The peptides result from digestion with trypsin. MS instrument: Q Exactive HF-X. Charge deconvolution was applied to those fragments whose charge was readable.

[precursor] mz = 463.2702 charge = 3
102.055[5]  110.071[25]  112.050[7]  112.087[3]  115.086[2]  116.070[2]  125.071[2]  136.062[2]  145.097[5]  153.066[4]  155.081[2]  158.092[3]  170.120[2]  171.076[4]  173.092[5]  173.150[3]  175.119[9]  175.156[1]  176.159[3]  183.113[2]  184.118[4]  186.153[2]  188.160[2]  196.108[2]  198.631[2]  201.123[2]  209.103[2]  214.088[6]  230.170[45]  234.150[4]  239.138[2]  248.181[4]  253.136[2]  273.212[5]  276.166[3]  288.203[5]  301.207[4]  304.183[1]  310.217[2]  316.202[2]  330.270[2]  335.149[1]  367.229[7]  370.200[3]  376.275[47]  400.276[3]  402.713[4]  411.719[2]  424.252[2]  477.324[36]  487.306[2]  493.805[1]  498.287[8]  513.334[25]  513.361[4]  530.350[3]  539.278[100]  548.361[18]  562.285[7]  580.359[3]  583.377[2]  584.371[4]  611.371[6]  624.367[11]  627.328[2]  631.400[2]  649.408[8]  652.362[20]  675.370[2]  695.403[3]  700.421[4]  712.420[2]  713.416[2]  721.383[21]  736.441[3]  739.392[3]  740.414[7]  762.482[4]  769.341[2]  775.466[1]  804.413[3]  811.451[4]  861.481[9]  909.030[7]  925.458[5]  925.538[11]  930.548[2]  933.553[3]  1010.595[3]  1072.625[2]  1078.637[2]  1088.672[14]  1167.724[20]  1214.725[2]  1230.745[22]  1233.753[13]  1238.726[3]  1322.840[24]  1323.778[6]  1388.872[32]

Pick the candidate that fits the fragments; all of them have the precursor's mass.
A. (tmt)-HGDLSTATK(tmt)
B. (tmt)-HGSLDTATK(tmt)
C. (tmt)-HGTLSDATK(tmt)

A = (tmt)-HGDLSTATK(tmt). Tally of matched b and y ions: 12 for A, 10 for B and 6 for C.

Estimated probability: 99%
Fragment annotation:
immonium H 110.071
b1^2 184.118
intact tag 230.170
y4-H2O^2 316.202
b1 367.229
b5^2 370.200
y1 376.275
b6-H2O^2 411.719
b2 424.252
y2 477.324
y3-H2O 530.350
b3 539.278
y3 548.361
a4 624.367
y4-H2O 631.400
y4 649.408
b4 652.362
b5-H2O 721.383
y5 736.441
b5 739.392